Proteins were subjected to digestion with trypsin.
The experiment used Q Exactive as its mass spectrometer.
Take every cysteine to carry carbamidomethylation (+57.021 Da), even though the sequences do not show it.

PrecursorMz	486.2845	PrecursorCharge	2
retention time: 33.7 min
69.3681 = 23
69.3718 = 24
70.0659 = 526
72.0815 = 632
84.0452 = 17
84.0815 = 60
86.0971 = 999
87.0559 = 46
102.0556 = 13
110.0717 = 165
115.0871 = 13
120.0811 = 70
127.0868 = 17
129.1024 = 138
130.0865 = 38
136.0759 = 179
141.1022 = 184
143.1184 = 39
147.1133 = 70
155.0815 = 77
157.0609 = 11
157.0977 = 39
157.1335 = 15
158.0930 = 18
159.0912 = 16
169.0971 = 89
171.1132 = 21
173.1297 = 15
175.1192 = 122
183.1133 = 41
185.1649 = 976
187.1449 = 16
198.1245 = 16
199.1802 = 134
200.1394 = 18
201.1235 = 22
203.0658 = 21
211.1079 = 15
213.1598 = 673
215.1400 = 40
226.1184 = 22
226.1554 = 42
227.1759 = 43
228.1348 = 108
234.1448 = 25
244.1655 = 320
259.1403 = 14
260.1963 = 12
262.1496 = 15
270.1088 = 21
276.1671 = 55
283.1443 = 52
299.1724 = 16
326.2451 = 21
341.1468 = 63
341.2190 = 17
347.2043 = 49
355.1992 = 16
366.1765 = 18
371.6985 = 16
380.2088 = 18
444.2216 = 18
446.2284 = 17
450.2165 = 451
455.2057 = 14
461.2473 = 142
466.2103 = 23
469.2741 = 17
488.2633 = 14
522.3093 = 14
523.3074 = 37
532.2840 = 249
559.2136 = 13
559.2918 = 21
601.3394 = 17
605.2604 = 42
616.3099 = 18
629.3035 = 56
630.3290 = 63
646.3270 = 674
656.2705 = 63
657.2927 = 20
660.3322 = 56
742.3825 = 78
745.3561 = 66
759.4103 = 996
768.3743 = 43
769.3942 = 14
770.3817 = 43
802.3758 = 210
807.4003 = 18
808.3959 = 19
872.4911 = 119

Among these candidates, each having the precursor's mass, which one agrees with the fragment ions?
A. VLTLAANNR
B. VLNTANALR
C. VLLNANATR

Candidate C, VLLNANATR. Matches among the b and y ions: 5 for A, 5 for B and 11 for C.

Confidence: very high, 99%
Interpreted peaks: immonium L/I 86.0971, y7 759.4103, a2 185.1649, y6 646.3270, b2 213.1598, immonium V 72.0815, y5 532.2840, y4 461.2473, internal LL-CO 199.1802, y1 175.1192, y8 872.4911, internal LN 228.1348, y7-NH3 742.3825, y6-NH3 629.3035, y2 276.1671, y3 347.2043, immonium N 87.0559, internal LL 227.1759, b3 326.2451, y7²⁺ 380.2088, internal LN-CO 200.1394, y4-NH3 444.2216, y1-NH3 158.0930, internal LLN 341.2190, internal LNA 299.1724, y7-NH3²⁺ 371.6985, y2-NH3 259.1403